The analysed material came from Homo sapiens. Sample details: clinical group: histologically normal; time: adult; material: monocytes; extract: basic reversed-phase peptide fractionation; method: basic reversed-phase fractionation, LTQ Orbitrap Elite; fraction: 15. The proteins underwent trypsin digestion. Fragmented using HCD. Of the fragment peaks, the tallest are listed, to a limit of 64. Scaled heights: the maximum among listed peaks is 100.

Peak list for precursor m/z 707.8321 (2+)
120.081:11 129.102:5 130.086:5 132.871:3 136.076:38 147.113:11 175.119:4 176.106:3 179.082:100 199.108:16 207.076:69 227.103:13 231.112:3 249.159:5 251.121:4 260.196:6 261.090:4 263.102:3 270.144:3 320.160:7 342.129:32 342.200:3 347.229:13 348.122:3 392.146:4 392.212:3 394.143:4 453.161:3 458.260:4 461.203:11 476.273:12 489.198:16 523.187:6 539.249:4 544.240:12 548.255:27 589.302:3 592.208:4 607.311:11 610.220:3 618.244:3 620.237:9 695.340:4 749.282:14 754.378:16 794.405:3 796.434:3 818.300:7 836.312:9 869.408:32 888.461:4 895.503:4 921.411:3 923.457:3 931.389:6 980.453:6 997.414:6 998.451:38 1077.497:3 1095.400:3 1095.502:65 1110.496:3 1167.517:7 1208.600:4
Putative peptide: [Carbamyl]-YLPEDFMESLK
Est. probability: 0.99
Mods: carbamylation on the N-terminus
Elemental formula: C64H95N13O21S
Error: +0.7 ppm
Share of listed intensity explained: 82%
Bonds covered: 10 of 10
Protein: Protein-tyrosine kinase 2-beta (PTK2B, Q14289)
Measured neutral mass: 1413.650 Da
Stretches of unproven order: none
Marked peaks:
179.082 → a1
207.076 → b1
1095.502 → y9
136.076 → imm Y
998.451 → y8
342.129 → internal-PED
869.408 → y7
548.255 → y9^2
489.198 → internal-PEDF
199.108 → internal-PE-CO
754.378 → y6
749.282 → internal-PEDFME
227.103 → internal-PE
347.229 → y3
476.273 → y4
461.203 → internal-MESL
147.113 → y1
120.081 → imm F
607.311 → y5
620.237 → internal-PEDFM
320.160 → b2
260.196 → y2
523.187 → internal-EDFM
129.102 → y1-H2O
130.086 → y1-NH3
261.090 → internal-ME
458.260 → y4-H2O
394.143 → internal-DFM
539.249 → y9-H2O^2
392.146 → internal-EDF
1077.497 → y9-H2O
348.122 → internal-MES
263.102 → internal-DF
589.302 → y5-H2O